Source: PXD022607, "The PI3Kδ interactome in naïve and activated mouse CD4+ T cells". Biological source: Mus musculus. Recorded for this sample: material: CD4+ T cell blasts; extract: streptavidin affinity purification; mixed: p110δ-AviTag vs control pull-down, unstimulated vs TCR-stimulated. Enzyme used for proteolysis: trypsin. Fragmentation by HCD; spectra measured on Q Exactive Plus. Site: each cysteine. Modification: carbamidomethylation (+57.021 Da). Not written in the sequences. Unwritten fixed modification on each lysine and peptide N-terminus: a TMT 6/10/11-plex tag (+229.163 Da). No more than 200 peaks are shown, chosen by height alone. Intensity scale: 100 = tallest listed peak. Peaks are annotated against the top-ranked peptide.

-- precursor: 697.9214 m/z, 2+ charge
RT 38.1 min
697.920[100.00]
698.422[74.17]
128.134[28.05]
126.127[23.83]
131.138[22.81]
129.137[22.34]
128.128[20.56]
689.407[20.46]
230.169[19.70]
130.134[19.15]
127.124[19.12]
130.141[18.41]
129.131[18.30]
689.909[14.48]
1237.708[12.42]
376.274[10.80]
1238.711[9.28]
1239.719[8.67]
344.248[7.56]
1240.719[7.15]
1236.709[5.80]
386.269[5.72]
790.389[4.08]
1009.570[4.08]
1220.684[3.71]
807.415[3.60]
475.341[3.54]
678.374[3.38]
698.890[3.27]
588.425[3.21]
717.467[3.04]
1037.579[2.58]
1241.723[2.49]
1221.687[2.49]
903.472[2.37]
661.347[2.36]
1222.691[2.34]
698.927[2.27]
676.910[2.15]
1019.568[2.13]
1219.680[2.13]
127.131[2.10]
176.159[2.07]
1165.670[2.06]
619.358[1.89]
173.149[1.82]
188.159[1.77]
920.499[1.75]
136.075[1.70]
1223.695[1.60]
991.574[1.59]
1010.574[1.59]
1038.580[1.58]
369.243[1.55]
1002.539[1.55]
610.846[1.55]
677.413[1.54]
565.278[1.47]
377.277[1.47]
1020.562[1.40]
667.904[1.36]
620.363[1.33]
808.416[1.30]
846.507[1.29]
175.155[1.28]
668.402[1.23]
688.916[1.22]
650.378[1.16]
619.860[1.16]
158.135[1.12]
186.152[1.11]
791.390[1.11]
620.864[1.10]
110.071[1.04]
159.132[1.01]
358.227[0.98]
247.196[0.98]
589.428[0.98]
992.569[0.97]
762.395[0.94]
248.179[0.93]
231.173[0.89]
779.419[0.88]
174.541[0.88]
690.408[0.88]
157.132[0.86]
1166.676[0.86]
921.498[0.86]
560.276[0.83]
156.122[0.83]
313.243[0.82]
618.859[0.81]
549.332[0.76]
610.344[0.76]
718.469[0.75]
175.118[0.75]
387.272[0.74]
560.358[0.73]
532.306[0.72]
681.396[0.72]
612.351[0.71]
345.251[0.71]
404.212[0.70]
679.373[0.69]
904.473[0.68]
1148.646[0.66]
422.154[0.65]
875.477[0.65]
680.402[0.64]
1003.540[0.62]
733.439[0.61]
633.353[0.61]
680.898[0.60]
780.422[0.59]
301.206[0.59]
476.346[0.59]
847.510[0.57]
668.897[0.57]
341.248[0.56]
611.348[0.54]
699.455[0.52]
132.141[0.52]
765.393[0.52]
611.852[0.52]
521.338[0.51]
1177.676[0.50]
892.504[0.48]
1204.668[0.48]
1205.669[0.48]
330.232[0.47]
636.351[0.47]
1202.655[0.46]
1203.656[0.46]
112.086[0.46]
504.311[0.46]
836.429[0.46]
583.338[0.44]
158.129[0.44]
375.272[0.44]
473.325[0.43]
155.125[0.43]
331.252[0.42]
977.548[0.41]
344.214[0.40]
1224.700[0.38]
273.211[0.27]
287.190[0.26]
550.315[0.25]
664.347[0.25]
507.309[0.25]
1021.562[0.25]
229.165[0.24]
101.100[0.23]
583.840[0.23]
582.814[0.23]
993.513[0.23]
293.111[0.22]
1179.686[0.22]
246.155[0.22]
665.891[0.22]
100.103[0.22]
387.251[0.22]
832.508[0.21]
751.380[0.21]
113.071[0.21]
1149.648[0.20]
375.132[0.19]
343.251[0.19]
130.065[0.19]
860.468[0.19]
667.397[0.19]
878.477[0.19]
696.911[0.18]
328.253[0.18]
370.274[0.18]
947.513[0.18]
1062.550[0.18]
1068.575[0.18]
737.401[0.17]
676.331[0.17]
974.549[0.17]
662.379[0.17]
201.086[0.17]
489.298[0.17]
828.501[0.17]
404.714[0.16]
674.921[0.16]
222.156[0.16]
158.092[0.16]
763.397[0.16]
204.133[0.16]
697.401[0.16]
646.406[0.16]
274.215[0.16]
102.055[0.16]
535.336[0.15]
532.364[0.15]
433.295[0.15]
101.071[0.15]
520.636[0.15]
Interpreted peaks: y1 (376.274); y2 (475.341); y3 (588.425); y4 (717.467); y5 (846.507); y6 (1009.570); b1 (386.269); b2 (549.332); b3 (678.374); b4 (807.415); b4++ (404.212); b5 (920.499); b6 (1019.568); y4-H2O (699.455); y5-H2O (828.501); b2-NH3 (532.306); b3-NH3 (661.347); b4-NH3 (790.389); b5-NH3 (903.472); b6-NH3 (1002.539); a2 (521.338); a3 (650.378); a4 (779.419); a5 (892.504); a6 (991.574); precursor-H2O++ (688.916); precursor-NH3++ (689.407); precursor++ (697.920); int(YE) (293.111); int(YEE) (422.154); imm(E) (102.055); imm(R-NH3) (112.086); imm(Y) (136.075); whole tag (230.169); reporter ion (126.127); reporter ion (127.124); reporter ion (127.131); reporter ion (128.128); reporter ion (128.134); reporter ion (129.131); reporter ion (129.137); reporter ion (130.134); reporter ion (130.141); reporter ion (131.138); reporter ion isotope (132.141); whole tag isotope (231.173); y1 isotope (377.277); b1 isotope (387.272); b4++ isotope (404.714); y2 isotope (476.346); y3 isotope (589.428); b3 isotope (679.373); precursor-NH3++ isotope (689.909); precursor-NH3++ 2nd isotope (690.408); precursor++ isotope (698.422); precursor++ 2nd isotope (698.927); y4 isotope (718.469); a4 isotope (780.422); b4-NH3 isotope (791.390); b4 isotope (808.416); y5 isotope (847.510); b5-NH3 isotope (904.473); b5 isotope (921.498); a6 isotope (992.569); b6-NH3 isotope (1003.540); y6 isotope (1010.574)
Ranked matches:
#1 RYEEIVK (0.99)
Molecular formula: C58[13C]8H109N13[15N]2O17
Error: -3.8 ppm
Bonds covered: 6 of 6
Taxon: Mus musculus
Neutral mass: 1393.828 Da